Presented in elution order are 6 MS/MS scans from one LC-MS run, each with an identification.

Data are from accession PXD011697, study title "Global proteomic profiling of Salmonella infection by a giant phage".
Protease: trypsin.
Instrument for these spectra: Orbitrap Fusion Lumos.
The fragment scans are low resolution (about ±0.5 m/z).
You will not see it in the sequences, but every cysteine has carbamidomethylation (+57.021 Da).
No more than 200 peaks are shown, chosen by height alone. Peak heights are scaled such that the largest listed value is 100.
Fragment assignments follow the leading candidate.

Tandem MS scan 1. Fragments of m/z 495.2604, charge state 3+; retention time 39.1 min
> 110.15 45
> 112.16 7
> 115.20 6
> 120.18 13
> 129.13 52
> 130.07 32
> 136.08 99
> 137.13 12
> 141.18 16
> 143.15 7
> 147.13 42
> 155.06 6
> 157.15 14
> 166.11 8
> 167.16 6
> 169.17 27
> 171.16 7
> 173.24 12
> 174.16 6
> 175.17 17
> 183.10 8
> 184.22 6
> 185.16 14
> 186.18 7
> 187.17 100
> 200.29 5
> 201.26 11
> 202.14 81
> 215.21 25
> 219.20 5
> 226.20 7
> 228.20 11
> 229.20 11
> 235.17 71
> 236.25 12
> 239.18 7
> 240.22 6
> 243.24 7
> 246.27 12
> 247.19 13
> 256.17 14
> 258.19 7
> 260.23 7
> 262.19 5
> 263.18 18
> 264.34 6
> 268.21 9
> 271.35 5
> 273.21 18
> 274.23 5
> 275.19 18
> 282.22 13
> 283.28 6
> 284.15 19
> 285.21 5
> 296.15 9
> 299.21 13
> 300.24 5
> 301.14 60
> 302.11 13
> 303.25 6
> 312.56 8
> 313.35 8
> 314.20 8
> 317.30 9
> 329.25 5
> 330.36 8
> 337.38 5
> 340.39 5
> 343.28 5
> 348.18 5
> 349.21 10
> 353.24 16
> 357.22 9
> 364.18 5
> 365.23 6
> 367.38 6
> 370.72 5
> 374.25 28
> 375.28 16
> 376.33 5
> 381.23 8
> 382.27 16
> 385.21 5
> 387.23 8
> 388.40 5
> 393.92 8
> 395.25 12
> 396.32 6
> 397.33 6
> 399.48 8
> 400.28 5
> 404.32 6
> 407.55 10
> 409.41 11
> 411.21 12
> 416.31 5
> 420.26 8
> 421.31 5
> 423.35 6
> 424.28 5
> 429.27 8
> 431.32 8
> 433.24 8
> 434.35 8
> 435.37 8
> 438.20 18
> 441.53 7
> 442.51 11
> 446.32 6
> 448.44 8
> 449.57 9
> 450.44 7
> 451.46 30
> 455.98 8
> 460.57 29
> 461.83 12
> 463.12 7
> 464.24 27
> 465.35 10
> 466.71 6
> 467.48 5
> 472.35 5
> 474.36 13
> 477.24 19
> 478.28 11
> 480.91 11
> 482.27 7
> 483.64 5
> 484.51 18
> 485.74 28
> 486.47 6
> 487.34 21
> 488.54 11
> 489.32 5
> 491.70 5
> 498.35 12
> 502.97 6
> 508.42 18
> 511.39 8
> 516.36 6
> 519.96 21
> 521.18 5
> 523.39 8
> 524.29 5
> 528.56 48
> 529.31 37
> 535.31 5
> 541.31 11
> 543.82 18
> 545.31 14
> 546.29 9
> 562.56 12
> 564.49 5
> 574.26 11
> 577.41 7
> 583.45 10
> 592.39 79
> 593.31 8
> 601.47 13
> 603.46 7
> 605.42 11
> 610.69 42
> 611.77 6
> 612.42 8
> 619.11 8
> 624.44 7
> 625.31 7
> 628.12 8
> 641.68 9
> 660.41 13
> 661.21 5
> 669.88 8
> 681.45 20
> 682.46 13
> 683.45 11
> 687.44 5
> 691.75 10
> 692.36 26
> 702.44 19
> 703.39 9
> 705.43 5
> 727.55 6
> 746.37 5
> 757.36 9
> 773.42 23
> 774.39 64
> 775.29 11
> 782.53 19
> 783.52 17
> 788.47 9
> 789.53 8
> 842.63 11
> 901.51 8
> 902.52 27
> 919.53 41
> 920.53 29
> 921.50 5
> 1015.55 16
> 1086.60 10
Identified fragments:
y1	175.17
b2	202.14
a3	273.21
b3	301.14
y2	317.30
y8++	508.42
y9++	543.82
y10++	592.39
y5	702.44
y5 13C	703.39
y6	773.42
b8	782.53
y7	902.52
y8	1015.55
y9	1086.60
What it could be:
* SNVPALEACPQK(me)R (prob. 0.85)
* other (prob. 0.15)
Theoretical neutral mass: 1482.7613 Da

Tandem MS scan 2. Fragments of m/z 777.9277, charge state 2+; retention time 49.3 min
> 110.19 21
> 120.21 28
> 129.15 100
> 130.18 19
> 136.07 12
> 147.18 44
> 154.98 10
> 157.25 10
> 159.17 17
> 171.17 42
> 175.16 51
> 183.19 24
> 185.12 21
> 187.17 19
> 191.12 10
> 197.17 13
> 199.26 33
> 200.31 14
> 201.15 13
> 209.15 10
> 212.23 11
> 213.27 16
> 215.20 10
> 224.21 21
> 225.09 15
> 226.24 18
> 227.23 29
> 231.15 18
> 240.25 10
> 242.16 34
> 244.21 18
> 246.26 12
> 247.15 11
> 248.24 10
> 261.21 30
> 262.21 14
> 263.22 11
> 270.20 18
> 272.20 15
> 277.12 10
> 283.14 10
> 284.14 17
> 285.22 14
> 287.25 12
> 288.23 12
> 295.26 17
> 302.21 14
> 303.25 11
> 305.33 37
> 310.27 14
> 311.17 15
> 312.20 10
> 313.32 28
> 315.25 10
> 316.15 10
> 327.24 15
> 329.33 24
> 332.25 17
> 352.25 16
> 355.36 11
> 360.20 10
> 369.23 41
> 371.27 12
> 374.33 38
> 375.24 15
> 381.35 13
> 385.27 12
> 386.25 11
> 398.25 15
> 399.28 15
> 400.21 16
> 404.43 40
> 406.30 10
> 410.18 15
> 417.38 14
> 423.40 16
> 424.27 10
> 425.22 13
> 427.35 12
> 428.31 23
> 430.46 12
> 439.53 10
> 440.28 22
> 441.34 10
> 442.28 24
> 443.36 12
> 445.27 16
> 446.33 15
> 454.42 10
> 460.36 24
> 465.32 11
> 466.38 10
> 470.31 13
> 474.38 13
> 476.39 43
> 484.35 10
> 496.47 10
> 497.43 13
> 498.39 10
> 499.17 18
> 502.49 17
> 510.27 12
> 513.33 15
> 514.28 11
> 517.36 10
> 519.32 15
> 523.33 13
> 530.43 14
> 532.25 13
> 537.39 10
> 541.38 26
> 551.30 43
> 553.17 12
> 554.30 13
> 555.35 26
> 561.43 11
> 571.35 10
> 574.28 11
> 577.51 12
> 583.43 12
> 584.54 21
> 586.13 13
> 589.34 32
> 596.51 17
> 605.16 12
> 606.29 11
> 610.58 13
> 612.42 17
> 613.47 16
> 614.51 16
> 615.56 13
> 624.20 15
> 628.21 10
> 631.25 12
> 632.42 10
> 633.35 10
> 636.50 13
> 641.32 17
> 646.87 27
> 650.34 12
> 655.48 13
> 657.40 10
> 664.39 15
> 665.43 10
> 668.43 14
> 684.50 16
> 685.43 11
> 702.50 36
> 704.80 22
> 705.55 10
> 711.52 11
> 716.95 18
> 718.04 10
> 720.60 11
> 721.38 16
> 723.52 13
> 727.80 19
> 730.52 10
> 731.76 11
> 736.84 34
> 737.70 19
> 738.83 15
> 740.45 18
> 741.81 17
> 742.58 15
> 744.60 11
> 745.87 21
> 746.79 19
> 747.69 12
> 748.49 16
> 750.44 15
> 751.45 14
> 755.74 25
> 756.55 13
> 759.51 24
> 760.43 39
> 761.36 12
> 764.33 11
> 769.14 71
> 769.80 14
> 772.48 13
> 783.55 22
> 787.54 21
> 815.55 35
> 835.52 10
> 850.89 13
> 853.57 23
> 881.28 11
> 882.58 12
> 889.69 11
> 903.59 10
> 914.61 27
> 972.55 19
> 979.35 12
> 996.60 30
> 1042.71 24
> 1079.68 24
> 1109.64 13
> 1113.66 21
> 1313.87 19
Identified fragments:
y1-H2O	129.15
y1	147.18
b2-H2O	224.21
b2	242.16
y2-NH3	244.21
y2	261.21
b3-H2O	295.26
b3	313.32
y3-NH3	315.25
y3	332.25
b4-NH3	425.22
b4	442.28
y4	460.36
b5	513.33
y5-H2O	571.35
y5	589.34
b6	641.32
y6	702.50
b7	740.45
precursor-H2O++	769.14
y7	815.55
b8-H2O	835.52
b8	853.57
y8	914.61
y9	1042.71
y10	1113.66
y12	1313.87
What it could be:
* (ac)-AKAEAQVIIEQANK (prob. 0.85)
* other (prob. 0.15)
Theoretical neutral mass: 1553.8413 Da

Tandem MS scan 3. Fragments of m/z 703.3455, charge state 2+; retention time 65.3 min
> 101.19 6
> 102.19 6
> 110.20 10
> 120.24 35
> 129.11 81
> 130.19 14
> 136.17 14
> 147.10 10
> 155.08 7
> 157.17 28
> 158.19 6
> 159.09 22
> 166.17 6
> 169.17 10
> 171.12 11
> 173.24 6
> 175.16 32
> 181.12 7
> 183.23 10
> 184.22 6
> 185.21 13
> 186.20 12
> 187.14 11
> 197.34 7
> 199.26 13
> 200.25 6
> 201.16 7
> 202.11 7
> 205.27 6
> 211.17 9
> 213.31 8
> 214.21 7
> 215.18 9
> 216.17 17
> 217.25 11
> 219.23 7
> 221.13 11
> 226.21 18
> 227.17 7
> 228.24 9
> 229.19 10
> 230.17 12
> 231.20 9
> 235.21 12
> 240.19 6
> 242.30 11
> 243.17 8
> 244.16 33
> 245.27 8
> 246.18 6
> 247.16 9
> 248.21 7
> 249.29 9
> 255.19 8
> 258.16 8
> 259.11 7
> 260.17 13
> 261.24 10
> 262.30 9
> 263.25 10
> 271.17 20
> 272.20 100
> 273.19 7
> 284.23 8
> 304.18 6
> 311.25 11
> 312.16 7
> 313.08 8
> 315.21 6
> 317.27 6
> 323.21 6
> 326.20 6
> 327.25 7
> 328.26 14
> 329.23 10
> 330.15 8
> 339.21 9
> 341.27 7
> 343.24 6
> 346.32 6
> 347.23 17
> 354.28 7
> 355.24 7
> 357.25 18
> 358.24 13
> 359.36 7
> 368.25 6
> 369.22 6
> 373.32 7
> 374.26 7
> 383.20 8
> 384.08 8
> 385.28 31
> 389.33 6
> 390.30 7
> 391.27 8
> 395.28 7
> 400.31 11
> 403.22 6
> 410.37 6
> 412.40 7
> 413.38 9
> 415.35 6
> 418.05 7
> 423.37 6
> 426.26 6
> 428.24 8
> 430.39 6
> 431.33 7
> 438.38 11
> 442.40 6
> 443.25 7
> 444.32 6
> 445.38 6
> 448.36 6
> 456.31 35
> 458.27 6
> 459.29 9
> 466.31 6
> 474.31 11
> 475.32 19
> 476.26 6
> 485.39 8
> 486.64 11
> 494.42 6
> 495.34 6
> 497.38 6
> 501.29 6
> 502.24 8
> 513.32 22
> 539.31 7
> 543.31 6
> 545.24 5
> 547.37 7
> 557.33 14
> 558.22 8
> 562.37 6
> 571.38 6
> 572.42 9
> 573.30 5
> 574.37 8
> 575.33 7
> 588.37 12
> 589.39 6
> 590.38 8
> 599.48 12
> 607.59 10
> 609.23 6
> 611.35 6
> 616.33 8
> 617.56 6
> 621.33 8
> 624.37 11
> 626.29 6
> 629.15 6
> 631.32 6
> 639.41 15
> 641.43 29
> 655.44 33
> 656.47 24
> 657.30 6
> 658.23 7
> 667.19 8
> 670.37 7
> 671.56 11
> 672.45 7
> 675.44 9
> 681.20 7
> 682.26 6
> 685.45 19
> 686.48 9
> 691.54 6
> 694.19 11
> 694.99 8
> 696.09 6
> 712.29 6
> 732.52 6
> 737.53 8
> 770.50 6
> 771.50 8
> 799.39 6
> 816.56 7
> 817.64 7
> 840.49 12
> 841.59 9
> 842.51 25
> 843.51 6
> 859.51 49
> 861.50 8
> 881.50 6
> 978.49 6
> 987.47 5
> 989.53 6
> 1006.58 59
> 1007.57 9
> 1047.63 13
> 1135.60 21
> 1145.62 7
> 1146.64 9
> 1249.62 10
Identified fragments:
F immonium	120.24
a2	129.11
b2	157.17
y1	175.16
y2-NH3	255.19
b3	271.17
y2	272.20
y3-NH3	368.25
b4-NH3	383.20
y3	385.28
b4	400.31
y4	513.32
b5	547.37
y5-NH3	624.37
y5	641.43
y6	859.51
y7-NH3	989.53
y7	1006.58
y7 13C	1007.57
y8	1135.60
y9	1249.62
What it could be:
* GVNEFW(diox)QQLPR (prob. 0.90)
Theoretical neutral mass: 1404.6786 Da

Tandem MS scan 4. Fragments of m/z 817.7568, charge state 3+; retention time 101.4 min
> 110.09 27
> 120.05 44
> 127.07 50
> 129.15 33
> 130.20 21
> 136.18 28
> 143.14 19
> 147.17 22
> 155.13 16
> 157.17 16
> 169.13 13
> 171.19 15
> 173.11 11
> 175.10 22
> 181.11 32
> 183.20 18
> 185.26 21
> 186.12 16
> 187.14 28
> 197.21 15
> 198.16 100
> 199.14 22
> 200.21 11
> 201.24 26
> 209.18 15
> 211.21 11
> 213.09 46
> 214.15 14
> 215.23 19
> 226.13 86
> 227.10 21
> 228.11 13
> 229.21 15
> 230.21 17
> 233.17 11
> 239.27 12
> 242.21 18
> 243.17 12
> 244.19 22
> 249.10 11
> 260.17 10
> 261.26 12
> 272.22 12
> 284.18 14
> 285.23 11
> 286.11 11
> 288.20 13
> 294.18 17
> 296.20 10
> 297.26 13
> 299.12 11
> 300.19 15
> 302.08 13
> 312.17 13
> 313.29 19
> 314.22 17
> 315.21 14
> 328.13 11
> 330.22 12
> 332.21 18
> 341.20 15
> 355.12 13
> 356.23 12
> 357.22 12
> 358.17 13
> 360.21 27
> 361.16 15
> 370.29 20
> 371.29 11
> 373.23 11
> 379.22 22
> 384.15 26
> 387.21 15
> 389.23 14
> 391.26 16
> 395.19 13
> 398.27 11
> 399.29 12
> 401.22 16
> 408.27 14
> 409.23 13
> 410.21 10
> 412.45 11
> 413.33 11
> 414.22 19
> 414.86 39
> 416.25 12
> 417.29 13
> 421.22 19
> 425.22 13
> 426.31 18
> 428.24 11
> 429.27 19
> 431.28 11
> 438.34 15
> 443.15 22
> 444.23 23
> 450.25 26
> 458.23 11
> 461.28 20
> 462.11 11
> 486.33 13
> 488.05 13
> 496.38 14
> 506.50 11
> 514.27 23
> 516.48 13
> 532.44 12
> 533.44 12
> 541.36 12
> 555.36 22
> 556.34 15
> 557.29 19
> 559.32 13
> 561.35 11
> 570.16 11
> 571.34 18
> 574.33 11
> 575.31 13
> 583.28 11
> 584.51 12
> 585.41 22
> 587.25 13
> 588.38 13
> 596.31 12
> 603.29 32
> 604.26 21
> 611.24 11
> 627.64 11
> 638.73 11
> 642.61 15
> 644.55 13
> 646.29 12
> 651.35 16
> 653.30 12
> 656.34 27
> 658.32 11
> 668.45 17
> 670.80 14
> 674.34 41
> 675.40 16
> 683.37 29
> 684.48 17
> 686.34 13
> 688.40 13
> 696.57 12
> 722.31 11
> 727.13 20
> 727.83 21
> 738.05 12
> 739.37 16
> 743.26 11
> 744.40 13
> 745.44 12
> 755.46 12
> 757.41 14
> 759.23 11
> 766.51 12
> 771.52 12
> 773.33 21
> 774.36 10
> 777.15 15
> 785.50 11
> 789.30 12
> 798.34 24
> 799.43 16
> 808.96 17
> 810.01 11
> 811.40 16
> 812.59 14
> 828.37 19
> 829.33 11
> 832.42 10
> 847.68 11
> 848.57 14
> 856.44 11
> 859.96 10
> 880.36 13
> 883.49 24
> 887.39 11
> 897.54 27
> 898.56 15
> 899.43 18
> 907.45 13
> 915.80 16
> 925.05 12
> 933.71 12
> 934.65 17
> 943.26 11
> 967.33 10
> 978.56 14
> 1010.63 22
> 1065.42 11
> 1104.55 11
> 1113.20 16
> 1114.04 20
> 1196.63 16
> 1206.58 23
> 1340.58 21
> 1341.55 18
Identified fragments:
F immonium	120.05
a1	127.07
y1-H2O	129.15
y1	147.17
b1	155.13
a2	198.16
b2	226.13
y2	294.18
y3	408.27
b8++	414.86
y4	555.36
y5	683.37
y5 13C	684.48
b6	686.34
b7	757.41
y14++	777.15
y6	798.34
b8	828.37
b8 13C	829.33
y17++	883.49
y7	897.54
y7 13C	898.56
b9	899.43
y8	1010.63
y10	1196.63
What it could be:
* (+26)-QAPDFTAAAVLGSGEIVDKFNFK (prob. 0.90)
Theoretical neutral mass: 2450.2482 Da

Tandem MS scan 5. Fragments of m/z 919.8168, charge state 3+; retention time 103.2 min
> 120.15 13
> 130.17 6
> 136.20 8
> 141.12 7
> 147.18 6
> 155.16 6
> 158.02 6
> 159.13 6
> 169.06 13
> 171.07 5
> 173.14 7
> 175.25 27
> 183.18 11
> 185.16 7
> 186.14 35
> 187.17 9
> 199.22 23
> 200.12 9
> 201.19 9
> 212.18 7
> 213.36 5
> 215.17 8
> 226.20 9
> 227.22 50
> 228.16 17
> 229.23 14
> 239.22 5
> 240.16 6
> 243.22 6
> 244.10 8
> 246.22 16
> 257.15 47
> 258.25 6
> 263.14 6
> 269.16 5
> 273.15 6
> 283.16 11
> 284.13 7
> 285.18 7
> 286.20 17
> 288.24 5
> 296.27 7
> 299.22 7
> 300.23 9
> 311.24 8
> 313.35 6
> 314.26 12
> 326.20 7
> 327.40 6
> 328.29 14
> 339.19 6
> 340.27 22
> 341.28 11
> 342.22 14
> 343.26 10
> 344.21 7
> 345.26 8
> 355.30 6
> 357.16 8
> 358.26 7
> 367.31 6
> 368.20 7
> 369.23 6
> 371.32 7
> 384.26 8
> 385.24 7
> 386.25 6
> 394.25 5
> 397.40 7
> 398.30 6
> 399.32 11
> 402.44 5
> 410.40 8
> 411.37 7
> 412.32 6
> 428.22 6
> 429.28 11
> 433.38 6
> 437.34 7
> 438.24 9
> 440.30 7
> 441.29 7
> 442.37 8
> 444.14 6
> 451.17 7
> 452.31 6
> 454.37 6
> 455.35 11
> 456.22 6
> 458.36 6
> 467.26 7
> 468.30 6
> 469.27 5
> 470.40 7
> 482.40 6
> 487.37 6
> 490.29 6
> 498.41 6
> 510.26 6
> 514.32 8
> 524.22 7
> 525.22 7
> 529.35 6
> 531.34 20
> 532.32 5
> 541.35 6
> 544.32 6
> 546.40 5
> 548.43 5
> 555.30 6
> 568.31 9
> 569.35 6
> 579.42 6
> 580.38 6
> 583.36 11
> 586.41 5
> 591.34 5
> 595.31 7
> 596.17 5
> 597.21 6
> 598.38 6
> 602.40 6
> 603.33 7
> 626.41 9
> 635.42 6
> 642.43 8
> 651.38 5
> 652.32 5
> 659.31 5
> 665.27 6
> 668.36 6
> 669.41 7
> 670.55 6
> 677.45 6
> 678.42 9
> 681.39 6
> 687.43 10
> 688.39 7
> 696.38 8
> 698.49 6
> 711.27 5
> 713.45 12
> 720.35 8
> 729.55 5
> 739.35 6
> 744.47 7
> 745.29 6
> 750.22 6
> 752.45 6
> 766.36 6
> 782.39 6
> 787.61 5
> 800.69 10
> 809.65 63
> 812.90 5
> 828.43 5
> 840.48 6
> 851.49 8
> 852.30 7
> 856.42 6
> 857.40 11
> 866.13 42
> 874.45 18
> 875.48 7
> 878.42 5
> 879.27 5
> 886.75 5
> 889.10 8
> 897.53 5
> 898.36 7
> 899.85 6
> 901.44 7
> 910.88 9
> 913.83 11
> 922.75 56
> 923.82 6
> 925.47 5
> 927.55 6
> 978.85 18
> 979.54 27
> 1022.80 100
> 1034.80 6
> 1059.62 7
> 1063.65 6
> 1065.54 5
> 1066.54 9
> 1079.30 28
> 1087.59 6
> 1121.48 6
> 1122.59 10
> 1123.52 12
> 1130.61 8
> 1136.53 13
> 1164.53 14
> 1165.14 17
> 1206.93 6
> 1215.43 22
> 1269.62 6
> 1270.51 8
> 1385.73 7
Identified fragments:
b2-NH3	169.06
y1	175.25
b2	186.14
b3	257.15
a4	300.23
b4-NH3	311.24
y2-NH3	314.26
b4	328.29
b5	429.28
y4	531.34
y4 13C	532.32
b7-NH3	583.36
b8	713.45
y14++	809.65
y15++	866.13
y7	874.45
y16++	922.75
y18++	1022.80
y19++	1079.30
b12-NH3	1122.59
y20++	1136.53
y21++	1164.53
y22++	1215.43
What it could be:
* ANAATGNLSILLPMVTSIDEVDEARR isolated at M+1 (prob. 0.98)
Theoretical neutral mass: 2755.4174 Da

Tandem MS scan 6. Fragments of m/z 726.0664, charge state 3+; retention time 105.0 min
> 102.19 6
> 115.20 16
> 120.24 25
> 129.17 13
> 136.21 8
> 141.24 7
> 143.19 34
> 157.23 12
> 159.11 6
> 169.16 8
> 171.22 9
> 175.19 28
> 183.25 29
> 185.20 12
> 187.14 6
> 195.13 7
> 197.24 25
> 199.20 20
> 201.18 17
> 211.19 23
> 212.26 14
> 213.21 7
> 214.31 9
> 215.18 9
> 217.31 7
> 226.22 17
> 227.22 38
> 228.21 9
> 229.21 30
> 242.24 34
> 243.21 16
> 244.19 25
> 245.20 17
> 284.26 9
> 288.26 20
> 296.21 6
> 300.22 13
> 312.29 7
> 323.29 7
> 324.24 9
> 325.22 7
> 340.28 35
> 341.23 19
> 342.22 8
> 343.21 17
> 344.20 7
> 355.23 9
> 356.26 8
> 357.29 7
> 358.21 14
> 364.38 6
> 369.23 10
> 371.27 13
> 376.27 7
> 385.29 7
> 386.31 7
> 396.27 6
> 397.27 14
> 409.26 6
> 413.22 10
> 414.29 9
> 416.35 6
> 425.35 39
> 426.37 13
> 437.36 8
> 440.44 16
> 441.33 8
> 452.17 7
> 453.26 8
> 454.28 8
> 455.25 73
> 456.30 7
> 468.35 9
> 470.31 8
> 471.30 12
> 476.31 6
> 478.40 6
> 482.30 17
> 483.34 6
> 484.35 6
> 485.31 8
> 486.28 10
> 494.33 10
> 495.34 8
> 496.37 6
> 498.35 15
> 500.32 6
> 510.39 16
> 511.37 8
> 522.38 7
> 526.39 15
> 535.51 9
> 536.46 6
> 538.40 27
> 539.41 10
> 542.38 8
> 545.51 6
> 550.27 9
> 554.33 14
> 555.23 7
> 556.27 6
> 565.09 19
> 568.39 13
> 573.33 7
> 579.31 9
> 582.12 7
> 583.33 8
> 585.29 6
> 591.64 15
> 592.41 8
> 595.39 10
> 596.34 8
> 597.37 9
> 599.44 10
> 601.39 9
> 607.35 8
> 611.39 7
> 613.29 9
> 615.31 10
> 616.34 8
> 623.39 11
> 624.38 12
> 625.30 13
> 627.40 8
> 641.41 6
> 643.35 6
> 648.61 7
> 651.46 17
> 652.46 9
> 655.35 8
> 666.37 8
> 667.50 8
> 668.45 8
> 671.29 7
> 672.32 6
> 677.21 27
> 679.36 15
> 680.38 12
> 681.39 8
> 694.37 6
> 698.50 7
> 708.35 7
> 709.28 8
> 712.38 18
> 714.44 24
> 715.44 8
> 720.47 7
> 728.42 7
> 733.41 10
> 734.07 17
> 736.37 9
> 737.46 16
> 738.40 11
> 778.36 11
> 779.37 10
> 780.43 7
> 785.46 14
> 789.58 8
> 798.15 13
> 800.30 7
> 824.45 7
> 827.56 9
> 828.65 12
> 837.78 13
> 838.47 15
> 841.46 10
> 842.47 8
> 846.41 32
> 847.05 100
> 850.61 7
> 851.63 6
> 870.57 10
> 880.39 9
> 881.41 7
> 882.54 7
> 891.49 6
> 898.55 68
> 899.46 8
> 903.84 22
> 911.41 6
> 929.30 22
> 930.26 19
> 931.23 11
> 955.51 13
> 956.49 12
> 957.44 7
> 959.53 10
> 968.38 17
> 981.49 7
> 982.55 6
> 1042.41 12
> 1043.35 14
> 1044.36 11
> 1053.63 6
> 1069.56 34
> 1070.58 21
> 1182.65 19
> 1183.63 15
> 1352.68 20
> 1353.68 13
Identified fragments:
b2	143.19
y1	175.19
b3	242.24
y2	288.26
b4	371.27
y3	425.35
y3 13C	426.37
b5	485.31
y4	538.40
y4 13C	539.41
b11++ or a6	554.33
b12++	611.39
y10++	648.61
y5	651.46
y5 13C	652.46
y11++	677.21
b7-NH3	694.37
y12++	733.41
y13++	798.15
b8	824.45
y14++	846.41
y15++	903.84
y7	955.51
y16++	968.38
y8	1069.56
y8 13C	1070.58
y9	1182.65
y9 13C	1183.63
What it could be:
* AAVENPELGLINNW(kyn)LLHIR (prob. 0.90)
Theoretical neutral mass: 2175.1800 Da